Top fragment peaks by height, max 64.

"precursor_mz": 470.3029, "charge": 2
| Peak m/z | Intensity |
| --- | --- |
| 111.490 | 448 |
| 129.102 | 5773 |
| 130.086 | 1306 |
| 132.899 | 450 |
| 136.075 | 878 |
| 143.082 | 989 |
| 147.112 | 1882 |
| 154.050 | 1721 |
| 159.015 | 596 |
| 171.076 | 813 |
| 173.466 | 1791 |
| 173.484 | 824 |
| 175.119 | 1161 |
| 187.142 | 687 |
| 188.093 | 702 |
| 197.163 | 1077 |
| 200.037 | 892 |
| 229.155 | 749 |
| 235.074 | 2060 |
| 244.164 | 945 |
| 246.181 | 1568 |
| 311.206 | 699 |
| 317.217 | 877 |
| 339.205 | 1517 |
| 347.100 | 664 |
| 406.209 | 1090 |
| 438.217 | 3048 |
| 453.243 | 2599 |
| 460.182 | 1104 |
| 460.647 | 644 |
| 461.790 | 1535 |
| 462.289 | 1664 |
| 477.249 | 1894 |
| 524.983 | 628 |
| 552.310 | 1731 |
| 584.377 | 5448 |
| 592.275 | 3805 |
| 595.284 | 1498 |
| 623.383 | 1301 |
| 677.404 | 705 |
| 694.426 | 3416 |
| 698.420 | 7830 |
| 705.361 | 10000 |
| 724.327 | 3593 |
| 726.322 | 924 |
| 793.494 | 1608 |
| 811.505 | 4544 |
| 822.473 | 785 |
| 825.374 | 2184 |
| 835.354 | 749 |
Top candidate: KINPAVAVK
Estimated confidence: 0.99
Elemental formula: C43H78N12O11
Precursor mass error: -0.1 ppm
Matched intensity: 45%
Backbone bonds with an ion: 7 of 8
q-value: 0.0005
Taxon: Schizosaccharomyces japonicus
Observed mass: 938.591 Da
Assigned peaks: 147.11: y1 +K, 246.18: y2 +V, 317.22: y3 +A, 244.16: y5^2 +AV, 584.38: y6 +P, 698.42: y7 +N, 811.51: y8 +I, 623.38: b6, 694.43: b7 +A, 793.49: b8 +V, 129.10: y1-H2O, 130.09: y1-NH3, 229.16: y2-NH3, 339.21: b3-NH3, 677.40: b7-NH3, 461.79: prec-NH3^2, 462.29: prec-NH3^2 isotope

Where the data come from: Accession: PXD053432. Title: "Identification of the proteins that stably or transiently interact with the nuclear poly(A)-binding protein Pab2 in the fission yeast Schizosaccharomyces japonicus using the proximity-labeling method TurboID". The sample was prepared from Schizosaccharomyces japonicus. Experimental condition: material: vegetative cells; genotype: Pab2-TurboID fusion; treatment: bait: Pab2-TurboID proximity labeling; extract: streptavidin enrichment of biotinylated proteins. Enzyme: trypsin. Instrument: Orbitrap Fusion, HCD.